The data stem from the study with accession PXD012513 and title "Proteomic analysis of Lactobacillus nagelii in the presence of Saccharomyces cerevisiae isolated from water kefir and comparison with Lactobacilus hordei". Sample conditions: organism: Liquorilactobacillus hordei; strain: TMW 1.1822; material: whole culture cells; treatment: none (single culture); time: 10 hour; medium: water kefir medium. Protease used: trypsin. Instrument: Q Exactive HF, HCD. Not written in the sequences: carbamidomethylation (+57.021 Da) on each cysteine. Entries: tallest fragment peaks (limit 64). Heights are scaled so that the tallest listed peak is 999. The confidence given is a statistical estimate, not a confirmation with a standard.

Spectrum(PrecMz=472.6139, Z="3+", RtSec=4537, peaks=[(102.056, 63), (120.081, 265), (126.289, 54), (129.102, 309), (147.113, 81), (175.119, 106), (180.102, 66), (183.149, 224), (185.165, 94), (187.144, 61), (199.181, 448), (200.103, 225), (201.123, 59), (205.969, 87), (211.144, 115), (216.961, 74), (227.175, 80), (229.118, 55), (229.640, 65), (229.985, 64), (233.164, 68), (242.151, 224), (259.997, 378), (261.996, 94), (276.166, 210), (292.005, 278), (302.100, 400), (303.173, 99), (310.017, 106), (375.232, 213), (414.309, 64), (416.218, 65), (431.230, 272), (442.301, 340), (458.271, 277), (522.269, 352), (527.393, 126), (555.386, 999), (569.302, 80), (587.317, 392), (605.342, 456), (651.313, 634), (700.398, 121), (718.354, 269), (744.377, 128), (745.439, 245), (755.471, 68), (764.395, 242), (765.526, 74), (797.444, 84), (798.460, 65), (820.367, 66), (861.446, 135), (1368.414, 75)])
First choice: KVTILPLEM(ox)VTR
How sure: 99%
Mods: oxidation on M9 | Calculated mass: 1414.8218 Da | Explained intensity: 47% | Cleavages seen: 8 of 11 | Organism: Liquorilactobacillus hordei | Precursor neutral mass: 1414.820 Da | Order not fixed by the main ion series: K1-I4
Assigned peaks:
m/z 102.056: E immonium
m/z 175.119: y1
m/z 211.144: b2-NH3
m/z 276.166: y2
m/z 375.232: y3
m/z 414.309: a4
m/z 431.230: y7++
m/z 442.301: b4
m/z 458.271: y4-CH4SO
m/z 522.269: y4
m/z 527.393: a5
m/z 555.386: b5
m/z 587.317: y5-CH4SO
m/z 651.313: y5
m/z 700.398: y6-CH4SO
m/z 764.395: y6
m/z 765.526: b7
m/z 797.444: y7-CH4SO
m/z 861.446: y7